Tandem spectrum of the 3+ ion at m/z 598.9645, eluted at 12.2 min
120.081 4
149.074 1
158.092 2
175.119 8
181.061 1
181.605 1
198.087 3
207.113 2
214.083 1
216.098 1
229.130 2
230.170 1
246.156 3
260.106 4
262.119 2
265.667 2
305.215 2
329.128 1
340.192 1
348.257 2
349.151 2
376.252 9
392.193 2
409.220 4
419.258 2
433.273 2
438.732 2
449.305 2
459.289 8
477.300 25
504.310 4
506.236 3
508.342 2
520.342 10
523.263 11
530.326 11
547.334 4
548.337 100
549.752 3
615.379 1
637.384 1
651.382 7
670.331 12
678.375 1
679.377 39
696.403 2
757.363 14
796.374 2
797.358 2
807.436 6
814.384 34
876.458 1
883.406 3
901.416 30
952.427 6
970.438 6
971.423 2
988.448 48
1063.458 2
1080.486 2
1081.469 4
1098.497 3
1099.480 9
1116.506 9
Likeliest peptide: [+304.2071]-ATAMQSSGSFNYAR (99%)
Precursor error: +1.4 ppm
Cleavages seen: 13 of 13
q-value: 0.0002
Organism: Mus musculus
Residues whose order the peaks leave open: none
Ion assignments: y1+ = 175.119, y2+ = 246.156, y3+ = 409.220, y4+ = 523.263, y5+ = 670.331, y6+ = 757.363, y7+ = 814.384, y8+ = 901.416, y9+ = 988.448, y10+ = 1116.506, b1+ = 376.252, b2+ = 477.300, b3+ = 548.337, b4+ = 679.377, b5+ = 807.436, y1-NH3+ = 158.092, y2-NH3+ = 229.130, y3-NH3+ = 392.193, y4-NH3+ = 506.236, y7-H2O+ = 796.374, y7-NH3+ = 797.358, y8-H2O+ = 883.406, y9-H2O+ = 970.438, y9-NH3+ = 971.423, y10-H2O+ = 1098.497, y10-NH3+ = 1099.480, y10-H2O++ = 549.752, b2-H2O+ = 459.289, b3-H2O+ = 530.326, b6-H2O+ = 876.458, a1+ = 348.257, a2+ = 449.305, a3+ = 520.342, a4+ = 651.382, internal QS-H2O = 198.087, internal QS = 216.098, internal MQ = 260.106, internal FN = 262.119, internal SFN = 349.151, imm(F) = 120.081, intact tag = 305.215

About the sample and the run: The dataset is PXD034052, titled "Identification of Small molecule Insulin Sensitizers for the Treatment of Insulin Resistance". The biological material was derived from Mus musculus. Experimental condition: multiplex: pooled TMTpro-16plex channels of mixed experimental conditions. Proteins were proteolysed with trypsin. Recorded with HCD fragmentation (instrument: Orbitrap Eclipse).